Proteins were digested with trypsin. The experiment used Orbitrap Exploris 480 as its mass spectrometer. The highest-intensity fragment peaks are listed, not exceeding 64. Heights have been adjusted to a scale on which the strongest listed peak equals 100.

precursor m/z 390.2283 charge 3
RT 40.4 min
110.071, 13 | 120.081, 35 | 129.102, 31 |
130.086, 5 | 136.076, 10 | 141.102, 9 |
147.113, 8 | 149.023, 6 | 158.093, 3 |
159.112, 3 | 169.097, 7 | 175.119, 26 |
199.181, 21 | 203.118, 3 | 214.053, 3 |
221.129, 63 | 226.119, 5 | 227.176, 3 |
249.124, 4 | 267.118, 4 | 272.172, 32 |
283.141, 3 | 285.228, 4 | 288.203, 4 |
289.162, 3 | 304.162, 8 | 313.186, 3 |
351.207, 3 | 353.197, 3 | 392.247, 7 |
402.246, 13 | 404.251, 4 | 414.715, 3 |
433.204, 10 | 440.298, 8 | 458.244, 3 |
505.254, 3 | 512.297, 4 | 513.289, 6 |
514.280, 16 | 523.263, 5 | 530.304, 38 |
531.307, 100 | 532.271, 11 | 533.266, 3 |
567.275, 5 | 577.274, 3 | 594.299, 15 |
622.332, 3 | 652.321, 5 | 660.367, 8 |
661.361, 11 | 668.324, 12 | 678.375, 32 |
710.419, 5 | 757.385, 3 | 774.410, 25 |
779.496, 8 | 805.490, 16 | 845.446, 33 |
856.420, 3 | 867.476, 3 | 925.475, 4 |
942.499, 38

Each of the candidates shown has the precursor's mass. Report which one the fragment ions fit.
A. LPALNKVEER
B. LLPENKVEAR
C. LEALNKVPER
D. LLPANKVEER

Answer: D
Count the b and y ions that match: 6 for A, 4 for B, 2 for C and 9 for D.

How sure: 99%
Fragment assignments:
- y(1)-NH3, 158.093
- y(1), 175.119
- a(2), 199.181
- b(2), 227.176
- int PAN, 283.141
- y(2), 304.162
- y(7)-NH3^2, 414.715
- y(3), 433.204
- y(4), 532.271
- y(5), 660.367
- y(6)-NH3, 757.385
- y(6), 774.410
- y(7), 845.446
- y(8)-NH3, 925.475
- y(8), 942.499